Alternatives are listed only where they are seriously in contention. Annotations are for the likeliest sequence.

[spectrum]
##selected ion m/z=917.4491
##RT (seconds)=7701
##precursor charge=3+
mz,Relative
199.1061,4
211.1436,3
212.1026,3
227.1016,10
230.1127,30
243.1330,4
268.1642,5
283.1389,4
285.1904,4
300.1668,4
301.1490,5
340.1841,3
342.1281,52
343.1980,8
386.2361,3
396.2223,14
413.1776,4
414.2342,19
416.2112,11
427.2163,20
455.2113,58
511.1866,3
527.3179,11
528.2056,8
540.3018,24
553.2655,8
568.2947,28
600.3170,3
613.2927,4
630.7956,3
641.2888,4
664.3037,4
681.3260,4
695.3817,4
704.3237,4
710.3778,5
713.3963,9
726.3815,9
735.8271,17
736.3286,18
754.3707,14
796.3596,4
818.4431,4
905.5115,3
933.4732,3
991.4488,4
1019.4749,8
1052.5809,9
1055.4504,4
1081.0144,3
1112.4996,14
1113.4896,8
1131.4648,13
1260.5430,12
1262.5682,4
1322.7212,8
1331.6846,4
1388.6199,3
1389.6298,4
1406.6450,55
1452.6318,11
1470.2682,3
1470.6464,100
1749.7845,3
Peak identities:
1470.6464  y(13)+
455.2113  internal PEDL
1406.6450  y(13)-CH4SO+
342.1281  internal PED
568.2947  internal PEDLI
414.2342  b(4)+
736.3286  y(13)++ isotope
735.8271  y(13)++
396.2223  b(4)-H2O+
1112.4996  y(19)++
1131.4648  y(10)+
527.3179  b(5)+
416.2112  y(4)+
1452.6318  y(13)-H2O+
713.3963  b(6)+
343.1980  internal TQI
1019.4749  y(18)++
553.2655  y(5)+
528.2056  internal WPED
301.1490  internal ATQ
268.1642  b(3)-H2O+
664.3037  y(6)-NH3+
681.3260  y(6)+
413.1776  internal WPE
796.3596  y(7)+
283.1389  internal ATQ-H2O
695.3817  b(6)-H2O+
340.1841  internal PLE
386.2361  a(4)+
Proposed peptide: LATQIWPEDLIPLETSM[+15.9949]DQHGPDK (good)
Mods: oxidation on M17; Formula: C121H188N30O41S; Calculated mass: 2749.3269 Da; Precursor mass error: -0.5 ppm; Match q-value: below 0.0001; Observed mass: 2749.325 Da; Stretches of unproven order: L1-Q4, P7-I11, P12-E14, T15-M17, G21-K24

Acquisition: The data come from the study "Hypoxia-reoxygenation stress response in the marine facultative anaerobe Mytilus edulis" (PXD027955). Source species: Mytilus edulis. The sample: material: digestive gland mitochondria; extract: phosphoprotein enrichment; treatment: normoxic control. The digestion used trypsin. Which instrument? Q Exactive.